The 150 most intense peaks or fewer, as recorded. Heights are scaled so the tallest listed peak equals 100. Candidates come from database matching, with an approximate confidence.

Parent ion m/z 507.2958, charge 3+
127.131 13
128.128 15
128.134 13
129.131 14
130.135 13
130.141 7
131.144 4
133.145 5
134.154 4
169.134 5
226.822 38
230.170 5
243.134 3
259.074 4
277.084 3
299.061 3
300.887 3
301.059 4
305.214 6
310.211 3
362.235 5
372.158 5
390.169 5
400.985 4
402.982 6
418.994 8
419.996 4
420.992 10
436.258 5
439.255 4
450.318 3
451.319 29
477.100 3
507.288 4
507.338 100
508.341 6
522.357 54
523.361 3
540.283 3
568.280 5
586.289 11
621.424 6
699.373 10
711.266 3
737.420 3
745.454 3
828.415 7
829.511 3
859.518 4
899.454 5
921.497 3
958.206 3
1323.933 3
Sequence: EM[+15.9949]LPVLEAVAK[+304.2071]
Probability correct: 99%
Other contenders: none found
Modified residues: oxidation on M2 and a TMTpro tag on K11
Chemical formula: C62[13C]7H119N13[15N]2O20S
Mass error: +0.2 ppm
Backbone bonds with an ion: 8 of 10
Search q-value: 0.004
Explained peaks: 522.36 -> y2, 451.32 -> y1, 128.13 -> reporter ion, 129.13 -> reporter ion, 128.13 -> reporter ion, 130.14 -> reporter ion, 127.13 -> reporter ion, 586.29 -> b5, 699.37 -> b6, 828.42 -> b7, 130.14 -> reporter ion, 305.21 -> intact tag, 621.42 -> y3, 568.28 -> b5-18, 133.15 -> reporter ion, 390.17 -> b3, 899.45 -> b8, 372.16 -> b3-18, 259.07 -> b2-18, 439.26 -> internal-PVLE, 131.14 -> reporter ion, 134.15 -> reporter ion, 243.13 -> internal-LE, 277.08 -> b2, 310.21 -> internal-LPV, 523.36 -> y2 iso1

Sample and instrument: The protein sample was treated with trypsin for digestion. What were the spectra measured on? Orbitrap Fusion Lumos.